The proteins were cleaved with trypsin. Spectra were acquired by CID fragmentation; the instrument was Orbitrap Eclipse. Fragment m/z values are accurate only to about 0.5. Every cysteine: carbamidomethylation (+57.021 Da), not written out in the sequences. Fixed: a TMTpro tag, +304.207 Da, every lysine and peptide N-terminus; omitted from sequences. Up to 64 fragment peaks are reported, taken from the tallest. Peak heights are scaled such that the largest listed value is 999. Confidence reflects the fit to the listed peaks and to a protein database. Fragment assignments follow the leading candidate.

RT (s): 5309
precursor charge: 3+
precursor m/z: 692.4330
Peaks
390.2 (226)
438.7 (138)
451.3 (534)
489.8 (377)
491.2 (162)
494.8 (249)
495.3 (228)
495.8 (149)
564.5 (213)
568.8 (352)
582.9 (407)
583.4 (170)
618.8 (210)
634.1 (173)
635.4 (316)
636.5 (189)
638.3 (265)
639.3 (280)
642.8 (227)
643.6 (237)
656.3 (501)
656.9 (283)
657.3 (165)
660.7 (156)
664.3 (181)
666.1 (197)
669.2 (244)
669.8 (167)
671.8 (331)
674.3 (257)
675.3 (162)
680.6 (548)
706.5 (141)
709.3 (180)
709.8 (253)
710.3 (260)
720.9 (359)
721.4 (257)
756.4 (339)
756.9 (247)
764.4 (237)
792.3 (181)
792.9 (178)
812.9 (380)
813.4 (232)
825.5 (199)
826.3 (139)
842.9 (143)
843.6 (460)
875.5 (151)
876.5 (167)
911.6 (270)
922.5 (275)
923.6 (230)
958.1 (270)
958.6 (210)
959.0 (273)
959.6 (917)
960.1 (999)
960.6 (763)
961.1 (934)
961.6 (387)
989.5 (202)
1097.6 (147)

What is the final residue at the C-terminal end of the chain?
Lysine (K)

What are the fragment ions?
451.3 y1 | 489.8 b3++ | 564.5 y2 | 582.9 b4++ | 635.4 y3 | 656.3 b5++ | 669.8 y8++ | 720.9 b6++ | 756.4 b7++ | 764.4 y4 | 812.9 b8++ | 911.6 y5 | 1097.6 y6

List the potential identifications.
KLQWFEALK (prob. 99%)